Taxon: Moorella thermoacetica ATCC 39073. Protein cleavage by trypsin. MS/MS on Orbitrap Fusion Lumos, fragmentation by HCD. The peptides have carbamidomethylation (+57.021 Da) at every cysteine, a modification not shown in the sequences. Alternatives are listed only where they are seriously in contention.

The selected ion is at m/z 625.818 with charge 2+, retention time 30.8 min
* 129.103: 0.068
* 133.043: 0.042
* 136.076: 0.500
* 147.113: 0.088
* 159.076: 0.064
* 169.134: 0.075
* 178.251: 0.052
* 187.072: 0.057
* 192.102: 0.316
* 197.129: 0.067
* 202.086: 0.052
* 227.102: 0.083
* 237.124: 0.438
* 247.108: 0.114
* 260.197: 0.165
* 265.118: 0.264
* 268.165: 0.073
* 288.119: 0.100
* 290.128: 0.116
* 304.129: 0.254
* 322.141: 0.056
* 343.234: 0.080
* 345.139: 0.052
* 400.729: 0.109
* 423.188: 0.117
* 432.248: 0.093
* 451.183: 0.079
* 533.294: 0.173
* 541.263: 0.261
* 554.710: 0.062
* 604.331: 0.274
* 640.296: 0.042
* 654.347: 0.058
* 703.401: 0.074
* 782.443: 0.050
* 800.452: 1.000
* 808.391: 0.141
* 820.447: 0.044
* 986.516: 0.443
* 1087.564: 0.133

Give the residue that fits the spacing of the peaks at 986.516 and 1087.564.
The peaks are 101.048 apart, matching threonine (T) with residue mass 101.048.

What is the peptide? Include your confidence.
  YTGEPVATGDIK 99%

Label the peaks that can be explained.
y1-H2O	129.103
imm(Y)	136.076
y1	147.113
int TG	159.076
int PV-CO	169.134
int GE	187.072
int PV	197.129
int EP	227.102
a2	237.124
b2-H2O	247.108
y2	260.197
b2	265.118
int PVA	268.165
int TGE	288.119
b3-H2O	304.129
b3	322.141
int ATGD	345.139
y8++	400.729
a4	423.188
y4	432.248
b4	451.183
y5	533.294
int PVATGD	541.263
y6	604.331
y7	703.401
y8-H2O	782.443
y8	800.452
y10	986.516
y11	1087.564